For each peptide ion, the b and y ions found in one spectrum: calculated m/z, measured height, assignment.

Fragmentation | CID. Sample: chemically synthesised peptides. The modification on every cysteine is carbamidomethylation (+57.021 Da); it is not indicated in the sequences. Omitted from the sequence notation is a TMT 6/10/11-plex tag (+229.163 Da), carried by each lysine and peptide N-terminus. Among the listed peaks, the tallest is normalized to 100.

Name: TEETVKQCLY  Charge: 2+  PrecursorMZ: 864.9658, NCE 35
1398.714 (rel. 8) = y9; 1274.736 (rel. 4) = b7; 1269.671 (rel. 14) = y8; 1146.677 (rel. 11) = b6; 1140.628 (rel. 18) = y7;
1039.581 (rel. 8) = y6; 940.512 (rel. 26) = y5; 789.419 (rel. 15) = b5; 774.429 (rel. 100) = b9²⁺; 717.887 (rel. 84) = b8²⁺;
690.351 (rel. 12) = b4; 637.871 (rel. 18) = b7²⁺; 589.303 (rel. 16) = b3; 583.254 (rel. 3) = y4; 573.842 (rel. 27) = b6²⁺;
460.260 (rel. 14) = b2; 331.218 (rel. 5) = b1

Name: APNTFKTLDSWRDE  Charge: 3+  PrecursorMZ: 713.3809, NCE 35
1218.725 (rel. 1) = b7; 1021.458 (rel. 5) = y8; 920.411 (rel. 15) = y7; 919.468 (rel. 69) = y13²⁺; 870.941 (rel. 3) = y12²⁺;
860.477 (rel. 7) = b11²⁺; 813.920 (rel. 3) = y11²⁺; 807.327 (rel. 6) = y6; 767.438 (rel. 13) = b10²⁺; 763.396 (rel. 4) = y10²⁺;
760.419 (rel. 2) = b5; 723.922 (rel. 100) = b9²⁺; 692.300 (rel. 74) = y5; 689.862 (rel. 3) = y9²⁺; 666.408 (rel. 6) = b8²⁺;
613.351 (rel. 3) = b4; 609.866 (rel. 11) = b7²⁺; 605.268 (rel. 2) = y4; 559.342 (rel. 14) = b6²⁺; 512.303 (rel. 2) = b3;
419.188 (rel. 2) = y3; 301.207 (rel. 15) = b1

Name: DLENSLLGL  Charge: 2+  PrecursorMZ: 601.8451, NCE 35
1071.588 (rel. 12) = b8; 1014.567 (rel. 16) = b7; 901.483 (rel. 100) = b6; 788.399 (rel. 12) = b5; 701.367 (rel. 4) = b4;
587.324 (rel. 28) = b3; 502.324 (rel. 4) = y5; 415.292 (rel. 4) = y4; 302.207 (rel. 24) = y3; 189.123 (rel. 4) = y2